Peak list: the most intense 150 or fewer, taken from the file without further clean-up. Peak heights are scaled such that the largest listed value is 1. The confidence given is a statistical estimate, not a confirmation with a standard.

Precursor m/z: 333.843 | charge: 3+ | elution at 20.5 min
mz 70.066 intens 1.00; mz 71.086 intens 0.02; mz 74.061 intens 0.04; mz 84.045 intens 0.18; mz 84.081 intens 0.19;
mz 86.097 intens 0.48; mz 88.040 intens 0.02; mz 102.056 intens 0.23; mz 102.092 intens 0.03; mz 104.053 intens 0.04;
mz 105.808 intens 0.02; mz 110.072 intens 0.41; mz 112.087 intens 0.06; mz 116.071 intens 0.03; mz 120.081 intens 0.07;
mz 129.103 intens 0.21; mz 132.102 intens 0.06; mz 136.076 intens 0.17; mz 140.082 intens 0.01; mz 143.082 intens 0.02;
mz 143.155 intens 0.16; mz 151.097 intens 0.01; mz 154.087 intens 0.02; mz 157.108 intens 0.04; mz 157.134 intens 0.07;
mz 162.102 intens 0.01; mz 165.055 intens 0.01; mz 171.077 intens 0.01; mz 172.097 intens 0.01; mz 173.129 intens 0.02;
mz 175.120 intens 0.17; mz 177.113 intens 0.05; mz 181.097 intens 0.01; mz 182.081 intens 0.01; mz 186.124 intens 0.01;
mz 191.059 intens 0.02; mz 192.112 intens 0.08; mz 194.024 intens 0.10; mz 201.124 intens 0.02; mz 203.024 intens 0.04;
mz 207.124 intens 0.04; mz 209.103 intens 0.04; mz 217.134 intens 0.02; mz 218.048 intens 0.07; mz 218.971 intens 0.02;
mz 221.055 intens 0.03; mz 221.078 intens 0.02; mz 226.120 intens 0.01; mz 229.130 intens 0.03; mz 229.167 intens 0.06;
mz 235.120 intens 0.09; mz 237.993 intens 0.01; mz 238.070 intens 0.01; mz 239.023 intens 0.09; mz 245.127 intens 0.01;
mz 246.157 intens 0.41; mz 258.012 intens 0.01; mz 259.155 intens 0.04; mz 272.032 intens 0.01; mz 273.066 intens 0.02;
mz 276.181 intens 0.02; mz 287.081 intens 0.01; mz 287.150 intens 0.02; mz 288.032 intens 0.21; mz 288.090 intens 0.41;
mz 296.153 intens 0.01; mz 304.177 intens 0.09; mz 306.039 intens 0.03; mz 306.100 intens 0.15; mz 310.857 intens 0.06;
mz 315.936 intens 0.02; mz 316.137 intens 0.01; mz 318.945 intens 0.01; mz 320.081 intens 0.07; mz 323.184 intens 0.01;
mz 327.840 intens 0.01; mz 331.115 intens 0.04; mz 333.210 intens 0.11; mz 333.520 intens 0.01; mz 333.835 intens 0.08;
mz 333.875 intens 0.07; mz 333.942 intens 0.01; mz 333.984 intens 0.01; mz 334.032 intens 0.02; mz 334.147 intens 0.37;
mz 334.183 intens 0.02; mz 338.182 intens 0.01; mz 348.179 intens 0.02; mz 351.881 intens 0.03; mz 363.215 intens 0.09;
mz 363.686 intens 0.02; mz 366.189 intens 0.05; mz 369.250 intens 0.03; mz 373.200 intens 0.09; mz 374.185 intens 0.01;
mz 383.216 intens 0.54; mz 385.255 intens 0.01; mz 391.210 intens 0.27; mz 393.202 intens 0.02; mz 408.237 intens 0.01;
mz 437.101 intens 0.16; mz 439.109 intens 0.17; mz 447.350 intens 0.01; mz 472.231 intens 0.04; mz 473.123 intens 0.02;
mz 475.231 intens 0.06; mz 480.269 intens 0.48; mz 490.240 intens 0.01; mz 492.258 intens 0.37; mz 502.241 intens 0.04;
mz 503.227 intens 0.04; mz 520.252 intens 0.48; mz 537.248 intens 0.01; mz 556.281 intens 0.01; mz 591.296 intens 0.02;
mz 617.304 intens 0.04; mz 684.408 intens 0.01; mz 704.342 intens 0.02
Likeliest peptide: RFSEPHAR
Reliability: 99%
Modified residues: none
Formula: C43H66N16O12
Theoretical neutral mass: 998.5046 Da
Share of listed intensity explained: 54%
Bonds covered: 6 of 7
Residues whose order the peaks leave open: R1-F2
Fragment assignments:
ion	m/z
imm(P)	70.07
imm(E-H2O)	84.05
imm(E)	102.06
imm(H)	110.07
imm(R-NH3)	112.09
imm(F)	120.08
y1-H2O	157.11
y1	175.12
y3²⁺	192.11
int PH-CO	207.12
int HA	209.10
y2-NH3	229.13
int PH	235.12
y2	246.16
a2	276.18
b2-NH3	287.15
y5-H2O²⁺	296.15
b2	304.18
precursor-H2O³⁺	327.84
a3	363.22
y3-NH3	366.19
b3-H2O	373.20
b3-NH3	374.19
y3	383.22
b3	391.21
y4	480.27
a4	492.26
b4-H2O	502.24
b4-NH3	503.23
b4	520.25
y5-H2O	591.30
b5	617.30

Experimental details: The biological source of the sample is Homo sapiens. Peptides analyzed as is, no protease digest. Source instrument: orbitrap.